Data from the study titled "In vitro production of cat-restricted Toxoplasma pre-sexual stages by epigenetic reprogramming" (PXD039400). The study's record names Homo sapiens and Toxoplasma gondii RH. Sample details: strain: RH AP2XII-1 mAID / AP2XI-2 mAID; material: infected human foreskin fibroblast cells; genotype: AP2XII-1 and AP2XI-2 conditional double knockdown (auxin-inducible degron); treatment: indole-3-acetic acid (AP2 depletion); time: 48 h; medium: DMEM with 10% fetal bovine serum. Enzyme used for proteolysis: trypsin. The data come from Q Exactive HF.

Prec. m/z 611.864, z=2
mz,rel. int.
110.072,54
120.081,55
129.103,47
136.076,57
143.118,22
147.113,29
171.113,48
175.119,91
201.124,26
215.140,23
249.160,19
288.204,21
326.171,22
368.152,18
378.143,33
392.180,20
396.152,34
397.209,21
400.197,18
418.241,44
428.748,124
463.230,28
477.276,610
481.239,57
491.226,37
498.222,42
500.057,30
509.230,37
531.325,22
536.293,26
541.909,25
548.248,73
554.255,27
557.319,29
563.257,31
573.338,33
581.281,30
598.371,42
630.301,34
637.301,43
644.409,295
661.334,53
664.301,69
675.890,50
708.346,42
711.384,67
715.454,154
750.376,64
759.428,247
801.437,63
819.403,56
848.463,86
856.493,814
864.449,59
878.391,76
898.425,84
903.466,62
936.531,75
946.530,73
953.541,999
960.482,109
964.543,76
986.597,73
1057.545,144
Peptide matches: {"VAVPPDLLSGVR": "99%"}
Mods: none
Molecular formula: C55H95N15O16
Bond coverage: 7 of 11
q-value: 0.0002
Order not shown by the fragments: V1-A2, P5-D6, S9-V11
Explained peaks: 143.12 a(2), 171.11 b(2), 175.12 y(1), 201.12 int LS, 326.17 int PDL, 418.24 y(4), 428.75 y(8) 2+, 477.28 y(9) 2+, 531.33 y(5), 644.41 y(6), 856.49 y(8), 953.54 y(9)